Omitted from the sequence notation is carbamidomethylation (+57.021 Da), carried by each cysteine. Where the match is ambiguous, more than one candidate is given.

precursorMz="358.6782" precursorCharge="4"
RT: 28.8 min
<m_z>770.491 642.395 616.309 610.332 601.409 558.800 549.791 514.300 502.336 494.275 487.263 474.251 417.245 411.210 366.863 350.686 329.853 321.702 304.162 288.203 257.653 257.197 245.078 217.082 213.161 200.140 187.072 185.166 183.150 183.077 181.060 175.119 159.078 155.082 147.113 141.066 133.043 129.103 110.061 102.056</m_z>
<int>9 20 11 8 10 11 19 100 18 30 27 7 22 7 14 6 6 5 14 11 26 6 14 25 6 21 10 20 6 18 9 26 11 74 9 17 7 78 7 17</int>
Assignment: EADEGCKKPLER (prob. 0.99)
Mods: only the fixed ones
Calculated monoisotopic mass: 1430.6824 Da
Share of listed intensity explained: 55%
Protein: Regulation of nuclear pre-mRNA domain-containing protein 1B (RPRD1B, Q9NQG5)
Location: 95-106
Identified fragments: 175.119 y1; 304.162 y2; 417.245 y3; 514.300 y4; 257.653 y4++; 642.395 y5; 321.702 y5++; 770.491 y6; 494.275 y8++; 329.853 y8+++; 558.800 y9++; 616.309 y10++; 411.210 y10+++; 549.791 y9-H2O++; 183.077 b2-H2O; 102.056 a1; 159.078 int. AD-CO; 187.072 int. AD; 217.082 int. DE-CO; 245.078 int. DE; 257.197 int. KK; 474.251 int. GCKK; 133.043 immonium C(cam)

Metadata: This one is from Homo sapiens. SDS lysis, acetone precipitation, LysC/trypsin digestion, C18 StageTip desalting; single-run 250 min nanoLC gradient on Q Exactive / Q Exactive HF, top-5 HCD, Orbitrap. Experimental condition: material: cell line; strain: PEO1. The protease here was trypsin. Peptide fragmentation: HCD.